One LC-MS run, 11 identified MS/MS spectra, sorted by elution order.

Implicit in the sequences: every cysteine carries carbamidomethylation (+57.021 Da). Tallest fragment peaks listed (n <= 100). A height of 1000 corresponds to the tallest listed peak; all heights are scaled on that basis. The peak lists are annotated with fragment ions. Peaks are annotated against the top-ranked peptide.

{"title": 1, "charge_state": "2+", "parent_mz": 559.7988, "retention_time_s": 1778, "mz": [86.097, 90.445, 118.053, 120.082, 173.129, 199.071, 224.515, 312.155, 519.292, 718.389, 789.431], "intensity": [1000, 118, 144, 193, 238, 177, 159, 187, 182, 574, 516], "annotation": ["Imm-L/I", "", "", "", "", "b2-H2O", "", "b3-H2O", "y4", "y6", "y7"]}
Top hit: ESLAAQLCVK
Confidence: probable
Alternative assignments: none found
Source protein: Mannose-6-phosphate isomerase (SMACR_09165, A0A8S8ZWY9); Order not shown by the fragments: E1-L3, A5-Q6, L7-K10

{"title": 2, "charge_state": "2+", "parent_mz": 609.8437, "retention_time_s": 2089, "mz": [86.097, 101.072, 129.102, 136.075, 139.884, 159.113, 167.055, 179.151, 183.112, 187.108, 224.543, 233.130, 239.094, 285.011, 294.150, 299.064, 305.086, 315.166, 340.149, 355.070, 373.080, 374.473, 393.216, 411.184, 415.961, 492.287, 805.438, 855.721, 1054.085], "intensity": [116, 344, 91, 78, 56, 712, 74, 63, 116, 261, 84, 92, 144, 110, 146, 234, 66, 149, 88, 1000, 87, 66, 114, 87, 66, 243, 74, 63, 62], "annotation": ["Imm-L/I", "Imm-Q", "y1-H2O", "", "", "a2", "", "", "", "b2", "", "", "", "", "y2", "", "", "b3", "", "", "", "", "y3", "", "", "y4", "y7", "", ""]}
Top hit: SVQVEALVVM[+15.9949]K
Confidence: secure
Alternative assignments: none found
Source protein: Eukaryotic translation initiation factor 3 subunit H (SMACR_03033, A0A8S8ZNR9); Order not shown by the fragments: S1-V2, E5-L7, M10-K11

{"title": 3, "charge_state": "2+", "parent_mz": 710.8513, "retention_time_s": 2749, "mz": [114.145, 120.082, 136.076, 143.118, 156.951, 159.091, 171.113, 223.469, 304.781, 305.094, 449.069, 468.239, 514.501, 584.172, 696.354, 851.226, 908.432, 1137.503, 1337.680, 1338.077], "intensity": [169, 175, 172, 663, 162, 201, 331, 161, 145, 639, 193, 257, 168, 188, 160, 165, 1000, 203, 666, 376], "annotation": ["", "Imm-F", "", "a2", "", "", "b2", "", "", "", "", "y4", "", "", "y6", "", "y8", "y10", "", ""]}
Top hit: GLINDPDIDSSFK
Confidence: probable
Alternative assignments: none found
Source protein: Phospho-2-dehydro-3-deoxyheptonate aldolase (SMACR_03269, A0A8S9A1B4); Order not shown by the fragments: G1-L2, N4-D5, P6-D7, I8-D9, S10-K13

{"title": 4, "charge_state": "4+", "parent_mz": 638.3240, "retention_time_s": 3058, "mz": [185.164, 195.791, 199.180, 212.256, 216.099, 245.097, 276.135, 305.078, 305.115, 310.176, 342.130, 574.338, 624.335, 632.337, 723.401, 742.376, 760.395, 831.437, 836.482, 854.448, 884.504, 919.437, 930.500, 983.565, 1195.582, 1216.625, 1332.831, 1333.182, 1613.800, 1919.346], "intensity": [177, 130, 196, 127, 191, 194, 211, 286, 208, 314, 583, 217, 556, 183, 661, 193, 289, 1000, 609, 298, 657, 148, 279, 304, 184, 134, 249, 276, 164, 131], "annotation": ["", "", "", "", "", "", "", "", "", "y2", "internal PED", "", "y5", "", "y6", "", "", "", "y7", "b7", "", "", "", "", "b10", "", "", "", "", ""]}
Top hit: KFAQEHLPEDPM[+15.9949]FQLVSQVYK
Confidence: probable
Alternative assignments: none found
Source protein: Citrate synthase (SMACR_02401, A0A8S8ZFM5); Order not shown by the fragments: K1-L7, P8-D10, P11-Q14, S17-V19, Y20-K21

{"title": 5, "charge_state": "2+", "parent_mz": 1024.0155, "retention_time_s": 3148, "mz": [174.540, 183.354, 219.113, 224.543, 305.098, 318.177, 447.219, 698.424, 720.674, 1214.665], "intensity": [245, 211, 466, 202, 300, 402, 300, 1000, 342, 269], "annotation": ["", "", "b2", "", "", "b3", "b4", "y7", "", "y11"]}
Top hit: AFVEAEWSWDKPALVNGK
Confidence: probable
Alternative assignments: none found
Source protein: Uncharacterized protein (SMACR_02671, A0A8S9A356); Order not shown by the fragments: A1-F2, A5-W7, S8-K11, P12-K18

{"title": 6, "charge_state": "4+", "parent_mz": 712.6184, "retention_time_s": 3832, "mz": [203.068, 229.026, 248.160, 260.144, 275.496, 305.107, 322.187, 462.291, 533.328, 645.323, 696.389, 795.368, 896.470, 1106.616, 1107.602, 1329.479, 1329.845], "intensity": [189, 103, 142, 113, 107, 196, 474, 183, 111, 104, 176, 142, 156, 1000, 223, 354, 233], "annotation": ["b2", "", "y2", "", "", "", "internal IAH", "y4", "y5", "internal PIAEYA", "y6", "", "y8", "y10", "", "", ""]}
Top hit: SDNADYKEGDLVIAHLPIAEYATLTK
Confidence: probable
Alternative assignments: none found
Source protein: Dehydrogenase FUB6 (SMACR_05844, A0A8S8ZIN7); Order not shown by the fragments: S1-D2, N3-L16, P17-I18, A19-E20, T23-L24, T25-K26

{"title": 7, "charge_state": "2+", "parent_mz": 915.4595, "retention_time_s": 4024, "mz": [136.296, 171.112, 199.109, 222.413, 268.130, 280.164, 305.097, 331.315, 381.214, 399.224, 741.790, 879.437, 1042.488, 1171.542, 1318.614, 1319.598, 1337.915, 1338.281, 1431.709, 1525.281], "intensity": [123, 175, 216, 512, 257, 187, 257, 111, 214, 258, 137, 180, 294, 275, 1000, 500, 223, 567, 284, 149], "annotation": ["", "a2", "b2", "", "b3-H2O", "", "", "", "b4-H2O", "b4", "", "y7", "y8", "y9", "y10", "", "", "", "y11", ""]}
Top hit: TPSLIFEYVNNTEFR
Confidence: probable
Alternative assignments: none found
Source protein: Casein kinase II subunit alpha (SMACR_02854, A0A8S8ZX55); Order not shown by the fragments: T1-P2, S3-L4, V9-R15

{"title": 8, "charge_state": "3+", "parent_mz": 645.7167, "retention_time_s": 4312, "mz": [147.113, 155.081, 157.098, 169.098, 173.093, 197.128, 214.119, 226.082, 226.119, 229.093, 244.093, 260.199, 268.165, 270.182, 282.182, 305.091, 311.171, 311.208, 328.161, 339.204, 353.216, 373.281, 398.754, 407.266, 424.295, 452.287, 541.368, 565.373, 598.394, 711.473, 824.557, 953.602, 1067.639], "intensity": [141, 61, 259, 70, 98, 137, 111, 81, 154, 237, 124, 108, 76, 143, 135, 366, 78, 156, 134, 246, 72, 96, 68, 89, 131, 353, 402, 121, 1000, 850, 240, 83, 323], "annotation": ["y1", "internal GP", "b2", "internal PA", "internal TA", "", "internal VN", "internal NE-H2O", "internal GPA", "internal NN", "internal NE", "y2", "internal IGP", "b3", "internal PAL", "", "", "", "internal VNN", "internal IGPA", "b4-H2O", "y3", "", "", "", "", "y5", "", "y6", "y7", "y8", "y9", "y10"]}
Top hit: GVLTAVNNVNEIIGPALIK
Confidence: secure
Alternative assignments: none found
Source protein: Enolase (SMACR_06842, A0A8S8ZMS1); Order not shown by the fragments: G1-V2, T4-V9, P15-A16

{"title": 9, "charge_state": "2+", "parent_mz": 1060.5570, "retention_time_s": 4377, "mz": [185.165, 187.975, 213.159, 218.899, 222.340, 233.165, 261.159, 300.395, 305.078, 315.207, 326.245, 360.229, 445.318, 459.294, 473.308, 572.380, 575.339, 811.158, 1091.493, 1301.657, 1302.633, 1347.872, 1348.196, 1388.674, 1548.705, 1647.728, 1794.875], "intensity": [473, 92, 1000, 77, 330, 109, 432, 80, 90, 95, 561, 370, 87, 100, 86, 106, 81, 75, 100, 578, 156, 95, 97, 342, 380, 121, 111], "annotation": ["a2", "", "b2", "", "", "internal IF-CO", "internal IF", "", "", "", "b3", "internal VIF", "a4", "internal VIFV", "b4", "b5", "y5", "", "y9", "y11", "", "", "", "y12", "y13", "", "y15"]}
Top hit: IVIFVCSPIEEEESDLIK
Confidence: probable
Alternative assignments: none found
Source protein: VWFA domain-containing protein (SMACR_00467, A0A8S9A381); Order not shown by the fragments: I1-V2, P8-I9, S14-K18

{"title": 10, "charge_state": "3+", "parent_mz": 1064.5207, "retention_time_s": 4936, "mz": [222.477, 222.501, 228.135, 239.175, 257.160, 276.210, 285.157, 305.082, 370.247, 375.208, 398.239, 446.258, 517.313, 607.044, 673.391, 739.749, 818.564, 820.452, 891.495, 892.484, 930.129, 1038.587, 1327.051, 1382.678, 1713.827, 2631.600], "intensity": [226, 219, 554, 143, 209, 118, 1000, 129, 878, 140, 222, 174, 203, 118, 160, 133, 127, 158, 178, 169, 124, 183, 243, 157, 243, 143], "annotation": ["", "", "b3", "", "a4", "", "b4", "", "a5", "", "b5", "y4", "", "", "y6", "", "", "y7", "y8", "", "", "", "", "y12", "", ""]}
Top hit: GIGGIFFDDLDETVSDKENTFAFVQDALK
Confidence: probable
Alternative assignments: none found
Source protein: coproporphyrinogen oxidase (SMACR_02306, A0A8S8ZYG4); Order not shown by the fragments: G1-G3, F6-K17, E18-F21, V24-Q25, D26-K29

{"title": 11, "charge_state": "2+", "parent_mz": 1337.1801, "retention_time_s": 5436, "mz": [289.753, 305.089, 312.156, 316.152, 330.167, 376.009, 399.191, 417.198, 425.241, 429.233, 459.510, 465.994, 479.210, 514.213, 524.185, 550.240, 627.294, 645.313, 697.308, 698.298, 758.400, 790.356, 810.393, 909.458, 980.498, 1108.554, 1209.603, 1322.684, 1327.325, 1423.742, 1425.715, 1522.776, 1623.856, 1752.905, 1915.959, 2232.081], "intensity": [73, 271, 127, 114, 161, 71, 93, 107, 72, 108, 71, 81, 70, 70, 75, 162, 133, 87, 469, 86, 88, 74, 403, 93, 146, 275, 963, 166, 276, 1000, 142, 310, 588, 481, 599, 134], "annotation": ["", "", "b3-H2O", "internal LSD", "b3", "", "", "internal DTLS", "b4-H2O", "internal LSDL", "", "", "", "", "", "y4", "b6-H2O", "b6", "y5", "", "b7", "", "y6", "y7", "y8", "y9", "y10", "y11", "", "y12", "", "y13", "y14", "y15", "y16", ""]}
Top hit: LDTLSDLYETVTITQAVIFCNTR
Confidence: secure
Alternative assignments: none found
Source protein: ATP-dependent RNA helicase eIF4A (SMACR_00367, A0A8S8ZRD4); Order not shown by the fragments: L1-T3, L4-D6, C20-R23

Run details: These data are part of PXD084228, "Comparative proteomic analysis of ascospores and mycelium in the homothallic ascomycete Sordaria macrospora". The specimen is from Sordaria macrospora. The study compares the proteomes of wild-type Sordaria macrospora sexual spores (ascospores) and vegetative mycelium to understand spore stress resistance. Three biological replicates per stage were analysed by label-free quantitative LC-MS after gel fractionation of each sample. The protease used was trypsin. Peptides were fragmented with HCD and the spectra were recorded on Q Exactive HF.